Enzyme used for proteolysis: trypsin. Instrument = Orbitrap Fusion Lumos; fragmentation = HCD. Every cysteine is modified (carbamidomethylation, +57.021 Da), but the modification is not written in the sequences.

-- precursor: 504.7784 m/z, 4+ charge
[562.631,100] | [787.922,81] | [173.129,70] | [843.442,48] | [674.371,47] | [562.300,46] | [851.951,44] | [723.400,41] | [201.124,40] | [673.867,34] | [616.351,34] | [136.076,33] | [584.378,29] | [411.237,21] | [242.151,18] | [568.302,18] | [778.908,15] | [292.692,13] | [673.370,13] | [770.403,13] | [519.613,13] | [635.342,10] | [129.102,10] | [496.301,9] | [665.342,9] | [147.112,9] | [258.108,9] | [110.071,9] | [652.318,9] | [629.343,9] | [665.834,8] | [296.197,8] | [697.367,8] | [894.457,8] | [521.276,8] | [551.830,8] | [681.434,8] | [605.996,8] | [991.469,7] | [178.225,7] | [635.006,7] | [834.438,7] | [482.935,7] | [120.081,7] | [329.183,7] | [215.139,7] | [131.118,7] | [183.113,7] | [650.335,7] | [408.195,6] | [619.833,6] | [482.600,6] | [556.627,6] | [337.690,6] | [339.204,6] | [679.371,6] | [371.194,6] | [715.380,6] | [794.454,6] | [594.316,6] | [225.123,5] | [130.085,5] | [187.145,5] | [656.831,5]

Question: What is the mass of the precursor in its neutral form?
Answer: From (m/z − 1.00728) × 4 we get 2015.084 Da.

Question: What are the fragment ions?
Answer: 147.112 (y1 +K), 584.378 (y5), 292.692 (y5^2+), 551.830 (y9^2+), 616.351 (y10^2+ +E), 411.237 (y10^3+), 673.867 (y11^2+ +D), 723.400 (y12^2+ +V), 482.600 (y12^3+), 787.922 (y13^2+ +E), 851.951 (y14^2+ +Q), 568.302 (y14^3+), 605.996 (y15^3+ +L), 635.006 (y16^3+ +S), 201.124 (b2 +LS), 129.102 (y1-H2O), 130.085 (y1-NH3), 778.908 (y13-H2O^2+), 843.442 (y14-NH3^2+), 183.113 (b2-H2O), 296.197 (b3-H2O), 173.129 (a2), 242.151 (LQ internal), 258.108 (QE internal), 329.183 (SLQ internal), 339.204 (PLQ internal), 371.194 (LQE internal), 110.071 (immonium H), 482.935 (y12^3+ isotope), 635.342 (y16^3+ isotope), 674.371 (y11^2+ isotope)

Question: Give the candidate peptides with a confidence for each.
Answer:
1) LSLQEVDERPQHPLQVK: 99%

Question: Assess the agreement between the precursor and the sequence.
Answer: From the calculated m/z, 504.7773, an error of +2.2 ppm follows.

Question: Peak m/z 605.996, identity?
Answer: That peak, m/z 605.996, is y15^3+: the last 15 residues (LQEVDERPQHPLQVK), charge 3+.

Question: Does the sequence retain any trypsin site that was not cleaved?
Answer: Zero.